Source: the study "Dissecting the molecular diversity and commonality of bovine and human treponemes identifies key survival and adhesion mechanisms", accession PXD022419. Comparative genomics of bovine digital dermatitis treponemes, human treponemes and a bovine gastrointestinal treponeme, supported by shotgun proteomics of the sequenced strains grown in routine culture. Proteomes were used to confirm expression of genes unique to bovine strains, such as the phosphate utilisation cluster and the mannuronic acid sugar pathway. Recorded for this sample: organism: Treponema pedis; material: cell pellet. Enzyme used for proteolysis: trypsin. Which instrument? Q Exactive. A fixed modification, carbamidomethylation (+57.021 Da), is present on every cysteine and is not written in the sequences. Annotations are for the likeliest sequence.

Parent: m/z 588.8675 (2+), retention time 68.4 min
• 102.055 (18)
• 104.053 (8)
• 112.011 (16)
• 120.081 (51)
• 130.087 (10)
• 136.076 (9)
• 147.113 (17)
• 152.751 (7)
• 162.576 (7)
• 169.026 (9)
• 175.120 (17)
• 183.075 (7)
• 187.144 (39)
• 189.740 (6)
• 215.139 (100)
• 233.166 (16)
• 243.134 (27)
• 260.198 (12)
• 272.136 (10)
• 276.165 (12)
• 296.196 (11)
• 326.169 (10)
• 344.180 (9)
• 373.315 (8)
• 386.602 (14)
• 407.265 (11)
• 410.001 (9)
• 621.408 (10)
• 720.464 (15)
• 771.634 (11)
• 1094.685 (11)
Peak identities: 147.113 -> y1; 260.198 -> y2; 407.265 -> y3; 720.464 -> y6; 243.134 -> b2; 344.180 -> b3; 130.087 -> y1-NH3; 326.169 -> b3-H2O; 215.139 -> a2; 102.055 -> Imm-E; 120.081 -> Imm-F
Peptide matches:
* LETLVTLFLK, probability 0.99
PTMs: none | Formula: C57H97N11O15 | Monoisotopic mass: 1175.7166 Da | Backbone bonds with an ion: 6 of 9 | Precursor neutral mass: 1175.720 Da